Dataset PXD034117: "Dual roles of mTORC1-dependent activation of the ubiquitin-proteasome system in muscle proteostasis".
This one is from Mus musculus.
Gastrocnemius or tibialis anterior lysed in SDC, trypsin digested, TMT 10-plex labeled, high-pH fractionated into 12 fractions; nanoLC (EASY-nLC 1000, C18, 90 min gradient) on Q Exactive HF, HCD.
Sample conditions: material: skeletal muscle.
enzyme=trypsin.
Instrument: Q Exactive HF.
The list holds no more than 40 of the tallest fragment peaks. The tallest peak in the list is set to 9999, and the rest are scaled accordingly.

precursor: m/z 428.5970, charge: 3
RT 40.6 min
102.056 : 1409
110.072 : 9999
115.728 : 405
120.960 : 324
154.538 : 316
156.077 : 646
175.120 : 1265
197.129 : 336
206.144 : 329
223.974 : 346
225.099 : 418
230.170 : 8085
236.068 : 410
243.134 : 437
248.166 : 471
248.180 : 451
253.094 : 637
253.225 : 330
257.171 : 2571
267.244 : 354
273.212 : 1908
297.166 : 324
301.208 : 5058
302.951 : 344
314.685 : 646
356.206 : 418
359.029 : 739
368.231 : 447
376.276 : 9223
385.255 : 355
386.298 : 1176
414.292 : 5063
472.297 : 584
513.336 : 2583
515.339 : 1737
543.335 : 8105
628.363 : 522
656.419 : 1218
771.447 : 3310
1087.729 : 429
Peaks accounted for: 376.28: y1, 513.34: y2, 257.17: y2²⁺, 628.36: y3, 314.69: y3²⁺, 301.21: b1, 414.29: b2, 543.34: b3, 656.42: b4, 771.45: b5, 273.21: a1, 386.30: a2, 515.34: a3, 225.10: internal DH-CO, 243.13: internal LE, 253.09: internal DH, 102.06: imm E, 110.07: imm H, 230.17: whole tag
ID: (+229.16)-ALELDHK(+229.16) - confident, 99%
Modified residues: a TMT 6/10/11-plex tag on the N-terminus and a TMT 6/10/11-plex tag on K7 | Theoretical neutral mass: 1282.7651 Da | Mass error: +3.2 ppm | Source protein: DnaJ homolog subfamily C member 7 (Dnajc7, Q9QYI3) | Taxon: Mus musculus | Neutral mass: 1282.769 Da | Residues whose order the peaks leave open: none